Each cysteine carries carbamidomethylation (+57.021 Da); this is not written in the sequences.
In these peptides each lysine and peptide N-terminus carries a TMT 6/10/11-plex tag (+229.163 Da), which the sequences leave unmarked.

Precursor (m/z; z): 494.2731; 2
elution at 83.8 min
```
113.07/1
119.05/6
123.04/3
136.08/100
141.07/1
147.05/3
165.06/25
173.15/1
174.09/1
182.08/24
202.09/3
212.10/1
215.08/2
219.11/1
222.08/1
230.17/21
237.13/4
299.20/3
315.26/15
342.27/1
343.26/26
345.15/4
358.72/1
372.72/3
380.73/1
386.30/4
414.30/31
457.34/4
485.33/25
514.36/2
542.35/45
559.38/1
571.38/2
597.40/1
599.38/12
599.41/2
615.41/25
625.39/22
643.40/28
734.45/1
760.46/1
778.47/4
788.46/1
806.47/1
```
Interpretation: IAAGTYY
Probability correct: 99%
Could also be: n/a
Formula: C44[13C]4H71N8[15N]O13; Calculated monoisotopic mass: 986.5276 Da; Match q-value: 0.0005; Protein: Peptidoglycan-binding LysM (Dhaf_2242, B8FSR2); Residues: 64-70; Neutral mass: 986.532 Da; Peptide ends: one end was not made by the enzyme; Residues whose order the peaks leave open: none
Peak assignments:
| m/z | ion |
|---|---|
| 182.08 | y1 |
| 345.15 | y2 |
| 343.26 | b1 |
| 414.30 | b2 |
| 485.33 | b3 |
| 542.35 | b4 |
| 643.40 | b5 |
| 806.47 | b6 |
| 625.39 | b5-H2O |
| 788.46 | b6-H2O |
| 315.26 | a1 |
| 386.30 | a2 |
| 457.34 | a3 |
| 514.36 | a4 |
| 615.41 | a5 |
| 778.47 | a6 |
| 136.08 | Y immonium |
| 230.17 | cleaved tag |

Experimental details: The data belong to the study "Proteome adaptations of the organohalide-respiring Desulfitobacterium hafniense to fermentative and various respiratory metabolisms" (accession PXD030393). Material from Desulfitobacterium hafniense DCB-2 was analysed. The sample: strain: DCB-2; material: cells; extract: OFF-Gel peptide fraction; fraction: 06. Digested with trypsin. Instrument used: Orbitrap Fusion Lumos. Fragmentation used: HCD.